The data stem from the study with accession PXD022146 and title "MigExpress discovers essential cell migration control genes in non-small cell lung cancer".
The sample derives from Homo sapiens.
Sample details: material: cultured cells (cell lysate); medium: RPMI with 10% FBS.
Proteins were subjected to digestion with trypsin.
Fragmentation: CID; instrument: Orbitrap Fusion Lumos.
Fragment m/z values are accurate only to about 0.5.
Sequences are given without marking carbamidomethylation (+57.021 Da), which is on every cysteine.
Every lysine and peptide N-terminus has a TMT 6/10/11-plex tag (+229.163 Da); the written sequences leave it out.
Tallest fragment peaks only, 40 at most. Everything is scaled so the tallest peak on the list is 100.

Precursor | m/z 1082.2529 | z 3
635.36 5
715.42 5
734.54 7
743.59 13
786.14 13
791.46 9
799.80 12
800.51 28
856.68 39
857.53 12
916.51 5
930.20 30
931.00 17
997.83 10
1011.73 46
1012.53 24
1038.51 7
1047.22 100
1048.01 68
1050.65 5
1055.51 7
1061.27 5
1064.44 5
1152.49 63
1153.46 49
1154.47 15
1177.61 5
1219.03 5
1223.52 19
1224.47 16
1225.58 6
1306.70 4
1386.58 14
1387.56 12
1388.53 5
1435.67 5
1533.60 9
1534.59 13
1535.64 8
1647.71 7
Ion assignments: 635.36 -> y3+; 743.59 -> b11++; 791.46 -> y5+; 799.80 -> b12++; 856.68 -> b13++; 930.20 -> b14++; 1011.73 -> b15++; 1047.22 -> b16++; 1055.51 -> y7+; 1152.49 -> y8+; 1153.46 -> y8+ 13C; 1177.61 -> b18++; 1223.52 -> y9+; 1224.47 -> y9+ 13C; 1386.58 -> y10+; 1387.56 -> y10+ 13C; 1435.67 -> b23++; 1533.60 -> y11+
Assignment: LLEQFVCAHTGIIFYAPYTGVCVK
Assignment confidence: 99%
Modified residues: only the fixed ones | Theoretical neutral mass: 3243.7230 Da | Error: +4.3 ppm | Matched intensity: 62% | Bond coverage: 11 of 23 | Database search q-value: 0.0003 | Species: Homo sapiens | Precursor neutral mass: 3243.737 Da